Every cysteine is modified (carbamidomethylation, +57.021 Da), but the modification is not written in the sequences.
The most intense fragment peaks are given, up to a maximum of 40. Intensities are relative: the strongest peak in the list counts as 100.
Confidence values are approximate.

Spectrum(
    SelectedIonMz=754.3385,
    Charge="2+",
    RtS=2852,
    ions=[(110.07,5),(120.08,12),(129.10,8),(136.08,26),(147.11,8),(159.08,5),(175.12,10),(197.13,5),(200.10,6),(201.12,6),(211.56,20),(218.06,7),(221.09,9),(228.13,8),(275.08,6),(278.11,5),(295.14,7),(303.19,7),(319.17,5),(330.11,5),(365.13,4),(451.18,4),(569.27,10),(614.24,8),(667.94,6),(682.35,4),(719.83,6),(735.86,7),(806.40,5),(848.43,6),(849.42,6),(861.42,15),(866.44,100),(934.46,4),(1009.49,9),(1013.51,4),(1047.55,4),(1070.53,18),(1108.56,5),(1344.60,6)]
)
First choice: YGGCGFPSLSYGSR
Estimated probability: 99%
Modifications: only the fixed ones
Theoretical neutral mass: 1506.6562 Da
Matched intensity: 61%
Bond coverage: 10 of 13
Neutral mass: 1506.662 Da
Annotated peaks: y8 866.44, imm(Y) 136.08, y10 1070.53, imm(F) 120.08, y5 569.27, y1 175.12, b2 221.09, internal GC 218.06, y8-H2O 848.43, internal SL 201.12, y8-NH3 849.42, internal GGC 275.08, y13 1344.60, y3 319.17, b3 278.11, internal CGF 365.13, y6 682.35, y9 1013.51

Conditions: Cleavage enzyme: trypsin. Mass spectrometer Q Exactive HF, fragmentation HCD.